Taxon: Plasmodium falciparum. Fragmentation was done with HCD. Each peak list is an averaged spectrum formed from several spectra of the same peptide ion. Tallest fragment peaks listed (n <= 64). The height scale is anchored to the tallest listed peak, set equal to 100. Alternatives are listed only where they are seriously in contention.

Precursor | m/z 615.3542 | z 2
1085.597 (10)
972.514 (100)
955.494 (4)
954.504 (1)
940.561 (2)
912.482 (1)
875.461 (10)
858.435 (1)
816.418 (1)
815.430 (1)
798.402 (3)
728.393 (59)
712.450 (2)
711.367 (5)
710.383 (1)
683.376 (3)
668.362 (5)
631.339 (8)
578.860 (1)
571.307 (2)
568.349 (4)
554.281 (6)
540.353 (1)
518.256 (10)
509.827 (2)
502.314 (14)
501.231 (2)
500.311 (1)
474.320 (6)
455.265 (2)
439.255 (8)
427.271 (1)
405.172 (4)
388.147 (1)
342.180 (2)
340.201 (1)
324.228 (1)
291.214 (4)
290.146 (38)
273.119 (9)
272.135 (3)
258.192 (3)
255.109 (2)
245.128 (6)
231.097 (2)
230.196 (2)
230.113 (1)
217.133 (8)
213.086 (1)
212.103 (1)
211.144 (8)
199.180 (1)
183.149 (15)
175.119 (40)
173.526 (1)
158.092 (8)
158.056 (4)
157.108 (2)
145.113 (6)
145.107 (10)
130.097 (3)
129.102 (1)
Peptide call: [iTRAQ4plex]-LPFPIIDDR (confidence 0.99)
Molecular formula: C55[13C]3H92N13[15N]O15
Calculated monoisotopic mass: 1228.6938 Da
Intensity explained: 87%
Bond coverage: 8 of 8
Residues the ladder does not order: none
Peak annotations: 145.107 = intact tag; 157.108 = y(1)-H2O; 158.092 = y(1)-NH3; 175.119 = y(1); 183.149 = int PI-CO; 211.144 = int PI; 217.133 = int PF-CO; 230.196 = a(1); 245.128 = int PF; 258.192 = b(1); 272.135 = y(2)-H2O; 273.119 = y(2)-NH3; 290.146 = y(2); 324.228 = int PII; 342.180 = int PFP; 388.147 = y(3)-NH3; 405.172 = y(3); 439.255 = int PIID; 455.265 = int PFPI; 474.320 = a(3); 501.231 = y(4)-NH3; 502.314 = b(3); 518.256 = y(4); 554.281 = int PIIDD; 568.349 = int PFPII; 631.339 = y(5); 683.376 = int PFPIID; 710.383 = y(6)-H2O; 711.367 = y(6)-NH3; 712.450 = b(5); 728.393 = y(6); 858.435 = y(7)-NH3; 875.461 = y(7); 940.561 = b(7); 954.504 = y(8)-H2O; 955.494 = y(8)-NH3; 972.514 = y(8)